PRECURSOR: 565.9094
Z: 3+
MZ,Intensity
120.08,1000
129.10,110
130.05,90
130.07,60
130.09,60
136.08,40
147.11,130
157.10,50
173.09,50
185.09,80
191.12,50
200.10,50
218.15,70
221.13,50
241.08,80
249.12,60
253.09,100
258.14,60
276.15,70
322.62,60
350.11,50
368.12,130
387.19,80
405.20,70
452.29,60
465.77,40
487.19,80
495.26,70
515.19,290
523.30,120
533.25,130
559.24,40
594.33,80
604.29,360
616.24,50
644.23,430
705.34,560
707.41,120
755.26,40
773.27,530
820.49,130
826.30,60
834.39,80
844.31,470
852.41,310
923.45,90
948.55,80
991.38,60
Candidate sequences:
#1 HDDFEEAFTAQEEK (almost certain)
Molecular formula: C73H102N18O29 | Cleavages seen: 12 of 13 | Protein match: Spectrin alpha chain, erythrocytic 1 (Spta1, P08032) | Observed mass: 1694.706 Da | Order taken from the database: H1-D2
Fragment assignments:
- 120.08: immonium F
- 129.10: y1-H2O
- 130.09: y1-NH3
- 147.11: y1
- 173.09: TA internal
- 200.10: AQ internal
- 221.13: FT-CO internal
- 249.12: FT internal
- 253.09: b2
- 258.14: y2-H2O
- 276.15: y2
- 322.62: b5++
- 350.11: b3-H2O
- 368.12: b3
- 387.19: y3-H2O
- 405.20: y3
- 487.19: a4
- 515.19: b4
- 533.25: y4
- 604.29: y5
- 616.24: a5
- 644.23: b5
- 705.34: y6
- 755.26: b6-H2O
- 773.27: b6
- 826.30: b7-H2O
- 844.31: b7
- 852.41: y7
- 923.45: y8
- 991.38: b8

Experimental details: The sample was obtained from Mus musculus. Conditions of this sample: material: brain. The proteins underwent trypsin digestion. Recorded on Q Exactive.